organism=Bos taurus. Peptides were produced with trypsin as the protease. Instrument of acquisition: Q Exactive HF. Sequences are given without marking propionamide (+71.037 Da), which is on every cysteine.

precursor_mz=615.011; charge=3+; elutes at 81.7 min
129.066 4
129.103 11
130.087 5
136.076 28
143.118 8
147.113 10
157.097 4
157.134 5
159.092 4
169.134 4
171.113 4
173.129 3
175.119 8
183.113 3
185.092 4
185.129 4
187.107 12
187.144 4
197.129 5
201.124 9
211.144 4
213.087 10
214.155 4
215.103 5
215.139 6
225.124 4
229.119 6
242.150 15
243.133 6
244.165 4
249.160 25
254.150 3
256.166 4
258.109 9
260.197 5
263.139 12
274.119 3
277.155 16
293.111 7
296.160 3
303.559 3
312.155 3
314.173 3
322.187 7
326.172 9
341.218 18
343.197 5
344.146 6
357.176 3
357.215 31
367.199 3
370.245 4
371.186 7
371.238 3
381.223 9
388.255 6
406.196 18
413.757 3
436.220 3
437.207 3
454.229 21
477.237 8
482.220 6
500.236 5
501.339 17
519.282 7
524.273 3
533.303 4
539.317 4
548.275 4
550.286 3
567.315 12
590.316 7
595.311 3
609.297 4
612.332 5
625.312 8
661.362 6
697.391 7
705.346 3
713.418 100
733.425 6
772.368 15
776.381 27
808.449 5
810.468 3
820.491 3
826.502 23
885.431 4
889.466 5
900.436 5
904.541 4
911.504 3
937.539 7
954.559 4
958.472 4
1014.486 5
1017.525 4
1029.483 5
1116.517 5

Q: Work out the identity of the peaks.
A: y1 +K 147.11, y2 +L 260.20, y3 +Q 388.26, y4 +L 501.34, y6 +PD 713.42, y6^2+ 357.22, y7 +L 826.50, y7^2+ 413.76, y8 +Q 954.56, b2 +LY 277.16, b3 +E 406.20, b4 +L 519.28, b5 +A 590.32, b6 +A 661.36, b7 +D 776.38, b8 +L 889.47, b9 +Q 1017.53, y1-H2O 129.10, y1-NH3 130.09, y3-H2O 370.25, y8-NH3 937.54, a2 249.16, LA-CO internal 157.13, PD-CO internal 185.09, LA internal 185.13, DL-CO internal 201.12, LP internal 211.14, PD internal 213.09, LQ-CO internal 214.16, EL-CO internal 215.14, EL-H2O internal 225.12, DL internal 229.12, LQ internal 242.15, EL internal 243.13, LAA internal 256.17, AAD internal 258.11, YE internal 293.11, ELA-H2O internal 296.16, ELA internal 314.17, LPD internal 326.17, DLQ internal 357.18, QLPD internal 454.23, YELA internal 477.24, PDLQL internal 567.32, immonium Y 136.08

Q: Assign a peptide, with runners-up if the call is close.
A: LYELAADLQLPDLQLK, confident, 99%

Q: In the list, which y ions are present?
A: y1, y2, y3, y4, y6, y7 and y8.

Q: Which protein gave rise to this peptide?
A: Glycerate kinase (GLYCTK, Q2KJF7), residues 374 to 389.

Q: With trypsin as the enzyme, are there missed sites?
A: None.